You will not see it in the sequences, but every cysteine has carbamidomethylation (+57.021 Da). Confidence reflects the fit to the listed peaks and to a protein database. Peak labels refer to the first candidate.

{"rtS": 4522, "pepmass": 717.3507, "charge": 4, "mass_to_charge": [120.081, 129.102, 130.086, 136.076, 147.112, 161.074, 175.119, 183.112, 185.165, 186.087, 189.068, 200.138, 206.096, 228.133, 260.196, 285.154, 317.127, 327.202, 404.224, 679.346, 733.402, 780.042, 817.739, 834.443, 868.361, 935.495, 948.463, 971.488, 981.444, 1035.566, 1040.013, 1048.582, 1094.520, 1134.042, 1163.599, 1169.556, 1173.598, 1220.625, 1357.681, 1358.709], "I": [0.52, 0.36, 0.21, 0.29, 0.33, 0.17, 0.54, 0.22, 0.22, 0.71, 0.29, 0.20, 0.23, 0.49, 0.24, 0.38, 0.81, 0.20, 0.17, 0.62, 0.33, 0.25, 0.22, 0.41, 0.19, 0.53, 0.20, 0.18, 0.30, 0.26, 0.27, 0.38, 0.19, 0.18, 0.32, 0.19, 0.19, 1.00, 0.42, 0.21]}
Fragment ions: y1 +R (175.119), y6 (733.402), y7 +T (834.443), y8 +T (935.495), y9 +L (1048.582), y10 +D (1163.599), y11 +G (1220.625), y12 +H (1357.681), y12(2+) (679.346), y17(2+) (971.488), y18(2+) +H (1040.013), y20(2+) +GM (1134.042), y21(2+) +A (1169.556), y21(3+) (780.042), y22(3+) +L (817.739), b2 +MG (189.068), b3 +Q (317.127), a2 (161.074), int GQ (186.087), int QV-28 (200.138), int QV (228.133), int GQV (285.154)
Putative peptide: MGQVLAGMHDQDLIHGDLTTSNMLLR
P(correct): 99%
Other candidates: none close
Molecular formula: C120H200N36O39S3
Precursor error: -6.9 ppm
Bonds covered: 15 of 25
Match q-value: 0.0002
Observed mass: 2865.374 Da

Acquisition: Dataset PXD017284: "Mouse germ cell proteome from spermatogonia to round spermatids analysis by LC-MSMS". In terms of species, the sample is from Mus musculus. Sample conditions: material: male germ cells; fraction: fraction 3. Digest: trypsin. Acquired on Q Exactive HF with HCD.